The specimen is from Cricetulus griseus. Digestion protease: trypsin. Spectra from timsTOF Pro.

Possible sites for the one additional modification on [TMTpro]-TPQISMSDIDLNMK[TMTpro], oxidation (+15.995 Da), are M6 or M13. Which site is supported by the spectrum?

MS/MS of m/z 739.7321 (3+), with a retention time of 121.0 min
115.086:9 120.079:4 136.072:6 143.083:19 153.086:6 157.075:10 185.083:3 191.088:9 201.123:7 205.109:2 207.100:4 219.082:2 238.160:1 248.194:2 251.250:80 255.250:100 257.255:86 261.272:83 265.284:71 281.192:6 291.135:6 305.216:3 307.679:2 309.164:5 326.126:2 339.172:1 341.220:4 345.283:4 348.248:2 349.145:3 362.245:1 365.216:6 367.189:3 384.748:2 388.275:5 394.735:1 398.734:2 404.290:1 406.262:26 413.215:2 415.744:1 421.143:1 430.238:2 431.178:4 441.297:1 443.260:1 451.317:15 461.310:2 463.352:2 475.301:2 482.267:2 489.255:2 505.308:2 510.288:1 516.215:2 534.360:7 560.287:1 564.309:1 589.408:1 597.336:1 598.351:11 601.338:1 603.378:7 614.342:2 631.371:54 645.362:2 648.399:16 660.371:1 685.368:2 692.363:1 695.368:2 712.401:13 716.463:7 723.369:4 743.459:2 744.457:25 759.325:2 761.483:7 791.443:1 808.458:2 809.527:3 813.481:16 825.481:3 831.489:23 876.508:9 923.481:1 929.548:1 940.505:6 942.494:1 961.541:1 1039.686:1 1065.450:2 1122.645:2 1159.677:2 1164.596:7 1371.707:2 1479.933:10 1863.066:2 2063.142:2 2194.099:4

The modification is located at M13, i.e. [TMTpro]-TPQISMSDIDLNM[Oxidation]K[TMTpro]. Agreement with y2 at 598.351, y3 at 712.401 and b8 at 1164.596 is found for M13 but not for M6.

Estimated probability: 99%
Fragment ions:
ion	m/z
y1	451.317
y2	598.351
y3	712.401
y4	825.481
y5	940.505
b1	406.262
b3	631.371
b4	744.457
b5	831.489
b8	1164.596
y2-CH4SO	534.360
y3-CH4SO	648.399
y3-NH3	695.368
y4-CH4SO	761.483
y4-NH3	808.458
y5-CH4SO	876.508
y5-NH3	923.481
b3-NH3	614.342
b5-H2O	813.481
a3	603.378
a4	716.463
int SDID	431.178
intact tag	305.216